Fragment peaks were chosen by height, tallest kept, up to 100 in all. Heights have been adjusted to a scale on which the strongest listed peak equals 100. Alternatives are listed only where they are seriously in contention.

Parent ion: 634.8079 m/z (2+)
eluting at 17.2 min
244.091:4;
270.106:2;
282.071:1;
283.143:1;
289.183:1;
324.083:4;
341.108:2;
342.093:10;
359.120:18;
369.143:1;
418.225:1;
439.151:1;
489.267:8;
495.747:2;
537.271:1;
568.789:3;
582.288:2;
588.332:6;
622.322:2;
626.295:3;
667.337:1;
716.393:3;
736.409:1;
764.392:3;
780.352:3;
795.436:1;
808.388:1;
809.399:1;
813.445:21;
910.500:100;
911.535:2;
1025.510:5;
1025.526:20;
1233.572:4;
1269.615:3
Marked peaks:
289.18	y_3 +AAK
418.23	y_4 +E
489.27	y_5 +A
588.33	y_6 +V
716.39	y_7 +Q
813.45	y_8 +P
910.50	y_9 +P
1025.53	y_10 +D
244.09	b_2 +DQ
359.12	b_3 +D
780.35	b_7
795.44	y_8-H2O
568.79	y_11-NH3^2+
341.11	b_3-H2O
342.09	b_3-NH3
439.15	b_4-NH3
626.30	p-NH3^2+
622.32	int. PPQVAE
Leading candidate: DQDPPQVAEAAK (high, 99%)
PTMs: none | Molecular formula: C53H85N15O21 | Calculated mass: 1267.6044 Da | Explained intensity: 85% | Order not shown by the fragments: D1-Q2, A10-K12

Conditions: The biological source of the sample is Caulobacter vibrioides NA1000. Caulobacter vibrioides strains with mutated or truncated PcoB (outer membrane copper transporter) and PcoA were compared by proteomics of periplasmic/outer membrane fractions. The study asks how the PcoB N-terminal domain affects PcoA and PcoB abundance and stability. Recorded for this sample: strain: NA1000; medium: PYE. The peptides result from digestion with trypsin. Acquired on timsTOF Pro.